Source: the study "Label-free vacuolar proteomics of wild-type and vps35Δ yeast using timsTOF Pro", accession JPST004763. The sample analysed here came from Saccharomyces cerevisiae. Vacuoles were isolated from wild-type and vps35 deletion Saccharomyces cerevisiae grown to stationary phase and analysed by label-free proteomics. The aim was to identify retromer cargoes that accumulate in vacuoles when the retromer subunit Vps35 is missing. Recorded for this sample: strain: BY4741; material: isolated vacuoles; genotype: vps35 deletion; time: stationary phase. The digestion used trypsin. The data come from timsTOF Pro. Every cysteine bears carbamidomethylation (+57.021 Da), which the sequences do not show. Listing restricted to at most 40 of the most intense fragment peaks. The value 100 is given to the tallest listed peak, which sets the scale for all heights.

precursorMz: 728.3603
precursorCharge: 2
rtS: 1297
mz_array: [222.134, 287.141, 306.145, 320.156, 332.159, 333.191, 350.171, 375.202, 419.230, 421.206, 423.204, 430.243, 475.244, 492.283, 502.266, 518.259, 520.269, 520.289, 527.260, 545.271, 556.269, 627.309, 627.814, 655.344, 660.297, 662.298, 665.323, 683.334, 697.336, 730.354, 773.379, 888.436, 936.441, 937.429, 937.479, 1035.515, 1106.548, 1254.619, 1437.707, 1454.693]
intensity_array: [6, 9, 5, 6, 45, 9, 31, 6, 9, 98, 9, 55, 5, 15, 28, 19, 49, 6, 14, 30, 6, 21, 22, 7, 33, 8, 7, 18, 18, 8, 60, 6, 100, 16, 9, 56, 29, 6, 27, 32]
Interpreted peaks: 333.191 y2 +WK | 430.243 y3 +P | 545.271 y4 +D | 660.297 y5 +D | 773.379 y6 +I | 936.441 y7 +Y | 1035.515 y8 +V | 518.259 y8++ | 1106.548 y9 +A | 627.309 y10++ +F | 350.171 b3 +TTF | 421.206 b4 +A | 520.269 b5 +V | 683.334 b6 +Y | 527.260 y4-H2O | 332.159 b3-H2O | 502.266 b5-H2O | 665.323 b6-H2O | 492.283 a5 | 655.344 a6 | 419.230 internal TFAV | 627.814 y10++ iso1
Putative IDs: {"TTFAVYIDDPWK": 0.99}
Monoisotopic mass: 1454.7082 Da
Error: -1.5 ppm
Matched intensity: 80%
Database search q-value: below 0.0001
Residues whose order the peaks leave open: W11-K12